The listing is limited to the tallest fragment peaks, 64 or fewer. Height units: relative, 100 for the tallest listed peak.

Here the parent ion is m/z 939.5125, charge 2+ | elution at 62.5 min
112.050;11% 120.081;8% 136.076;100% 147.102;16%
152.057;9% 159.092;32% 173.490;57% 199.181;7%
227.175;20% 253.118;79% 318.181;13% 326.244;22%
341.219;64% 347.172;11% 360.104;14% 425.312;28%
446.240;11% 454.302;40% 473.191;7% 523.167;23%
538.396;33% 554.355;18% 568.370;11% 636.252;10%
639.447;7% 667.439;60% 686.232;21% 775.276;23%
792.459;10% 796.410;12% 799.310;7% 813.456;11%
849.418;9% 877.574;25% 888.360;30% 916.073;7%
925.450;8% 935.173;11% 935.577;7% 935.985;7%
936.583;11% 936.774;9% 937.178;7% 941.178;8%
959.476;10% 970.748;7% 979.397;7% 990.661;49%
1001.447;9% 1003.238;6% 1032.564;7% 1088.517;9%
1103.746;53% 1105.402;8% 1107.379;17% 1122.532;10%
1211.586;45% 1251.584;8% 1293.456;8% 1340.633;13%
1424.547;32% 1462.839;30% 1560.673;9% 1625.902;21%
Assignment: ILVVIEPLLIDEDYYA
Reliability: very strong, 99%
Modifications: none
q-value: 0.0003
Measured neutral mass: 1877.010 Da
Peak identities:
ion	m/z
y2	253.118
y6	775.276
y7	888.360
y8	1001.447
y10	1211.586
y11	1340.633
b2	227.175
b3	326.244
b4	425.312
b5	538.396
b6	667.439
b8	877.574
b9	990.661
b10	1103.746
b13	1462.839
b14	1625.902
a2	199.181
a6	639.447
internal DED	360.104
internal IDED	473.191
internal DEDY	523.167
immonium Y	136.076

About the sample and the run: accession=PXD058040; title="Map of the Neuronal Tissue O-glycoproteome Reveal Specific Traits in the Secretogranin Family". Taxonomy: Homo sapiens. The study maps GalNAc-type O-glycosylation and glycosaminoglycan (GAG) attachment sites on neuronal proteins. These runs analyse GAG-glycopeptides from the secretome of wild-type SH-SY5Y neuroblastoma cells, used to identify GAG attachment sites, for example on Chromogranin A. Sample conditions: strain: SH-SY5Y; material: conditioned culture medium (secretome); genotype: wild type; medium: serum-free RPMI. Proteins were digested with trypsin. Mass spectrometer Orbitrap Fusion, fragmentation HCD.